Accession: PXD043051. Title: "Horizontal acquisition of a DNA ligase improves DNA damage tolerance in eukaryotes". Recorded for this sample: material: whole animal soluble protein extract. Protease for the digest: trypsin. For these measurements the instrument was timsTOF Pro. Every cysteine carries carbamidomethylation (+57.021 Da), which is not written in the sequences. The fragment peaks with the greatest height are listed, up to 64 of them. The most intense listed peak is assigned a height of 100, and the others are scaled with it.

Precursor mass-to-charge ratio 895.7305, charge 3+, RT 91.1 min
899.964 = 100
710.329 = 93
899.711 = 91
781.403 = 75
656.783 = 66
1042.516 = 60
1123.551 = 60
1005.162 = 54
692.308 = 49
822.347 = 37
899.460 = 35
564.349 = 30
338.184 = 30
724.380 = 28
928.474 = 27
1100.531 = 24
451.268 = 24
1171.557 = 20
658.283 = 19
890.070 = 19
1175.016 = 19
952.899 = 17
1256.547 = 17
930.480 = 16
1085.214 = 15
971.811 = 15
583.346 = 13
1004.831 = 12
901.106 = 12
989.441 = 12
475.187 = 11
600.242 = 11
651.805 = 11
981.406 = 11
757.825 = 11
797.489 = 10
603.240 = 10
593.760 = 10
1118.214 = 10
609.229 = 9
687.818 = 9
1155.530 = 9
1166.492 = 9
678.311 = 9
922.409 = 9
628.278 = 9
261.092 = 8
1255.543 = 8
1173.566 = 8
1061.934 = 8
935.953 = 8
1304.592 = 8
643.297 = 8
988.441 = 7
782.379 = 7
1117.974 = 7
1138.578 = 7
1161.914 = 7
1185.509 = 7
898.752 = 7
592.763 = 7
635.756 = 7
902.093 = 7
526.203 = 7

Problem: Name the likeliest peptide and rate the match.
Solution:
#1 CDHIAIPDFDAGAMENFGCILYR 0.99

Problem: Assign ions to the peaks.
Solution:
- 261.092: internal ME
- 338.184: y2
- 451.268: y3
- 526.203: b4
- 564.349: y4
- 592.763: b10++
- 603.240: internal PDFDAG
- 628.278: b11++
- 643.297: y10-NH3++
- 651.805: y10++
- 656.783: b12++
- 678.311: y11-H2O++
- 692.308: b13++
- 710.329: b6
- 724.380: y5
- 757.825: b14++
- 781.403: y6
- 822.347: b15++
- 890.070: precursor-NH3+++
- 922.409: b8
- 928.474: y7
- 952.899: b17++
- 981.406: b18++
- 988.441: y17++
- 1042.516: y8
- 1117.974: b20++
- 1166.492: b10-H2O
- 1171.557: y9
- 1255.543: b11

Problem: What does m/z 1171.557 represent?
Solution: The peak at m/z 1171.557 is y9: the last 9 residues (ENFGCILYR), charge 1+.

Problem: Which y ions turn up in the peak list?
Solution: y2, y3, y4, y5, y6, y7, y8, y9, y10 and y17.

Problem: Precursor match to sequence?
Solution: Referenced to the computed m/z of 895.7347, the error is -4.6 ppm.